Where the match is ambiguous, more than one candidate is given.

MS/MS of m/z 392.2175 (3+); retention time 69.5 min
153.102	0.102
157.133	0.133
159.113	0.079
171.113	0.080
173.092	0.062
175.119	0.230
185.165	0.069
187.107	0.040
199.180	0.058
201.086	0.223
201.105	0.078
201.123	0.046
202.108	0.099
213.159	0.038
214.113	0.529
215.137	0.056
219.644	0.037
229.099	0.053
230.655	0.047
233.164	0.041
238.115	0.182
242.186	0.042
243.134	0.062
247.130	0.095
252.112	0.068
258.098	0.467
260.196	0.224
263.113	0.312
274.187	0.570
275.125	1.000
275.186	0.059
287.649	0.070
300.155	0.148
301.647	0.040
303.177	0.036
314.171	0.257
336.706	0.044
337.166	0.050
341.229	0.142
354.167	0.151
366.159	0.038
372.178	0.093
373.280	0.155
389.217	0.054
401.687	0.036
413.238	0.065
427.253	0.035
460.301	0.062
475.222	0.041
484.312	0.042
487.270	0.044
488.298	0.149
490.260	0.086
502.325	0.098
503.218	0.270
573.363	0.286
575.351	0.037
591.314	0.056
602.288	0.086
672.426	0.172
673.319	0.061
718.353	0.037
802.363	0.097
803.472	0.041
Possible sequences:
1) HHPMVAELLK, probability 0.99
Elemental formula: C53H87N15O13S
Calculated monoisotopic mass: 1173.6328 Da
Precursor error: -1.9 ppm
Explained intensity: 45%
Source protein: Electron transfer flavoprotein-ubiquinone oxidoreductase (SPO0316, Q5LXA0)
Protein positions: 282-291
Protein's organism: Ruegeria pomeroyi
Fragment assignments:
m/z 260.196: y2
m/z 373.280: y3
m/z 502.325: y4
m/z 573.363: y5
m/z 672.426: y6
m/z 803.472: y7
m/z 275.125: b2
m/z 372.178: b3
m/z 503.218: b4
m/z 252.112: b4^2
m/z 602.288: b5
m/z 301.647: b5^2
m/z 673.319: b6
m/z 337.166: b6^2
m/z 802.363: b7
m/z 401.687: b7^2
m/z 242.186: y2-H2O
m/z 484.312: y4-H2O
m/z 354.167: b3-H2O
m/z 247.130: a2
m/z 475.222: a4
m/z 300.155: internal VAE
m/z 314.171: internal AEL
m/z 366.159: internal HPM
m/z 413.238: internal VAEL
m/z 427.253: internal AELL

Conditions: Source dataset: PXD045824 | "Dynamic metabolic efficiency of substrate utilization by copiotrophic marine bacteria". The study covers Alteromonas macleodii and Ruegeria pomeroyi DSS-3. The sample: strain: DSS-3; material: cells; medium: acetate. Proteins were subjected to digestion with trypsin. Instrument used: Orbitrap Fusion.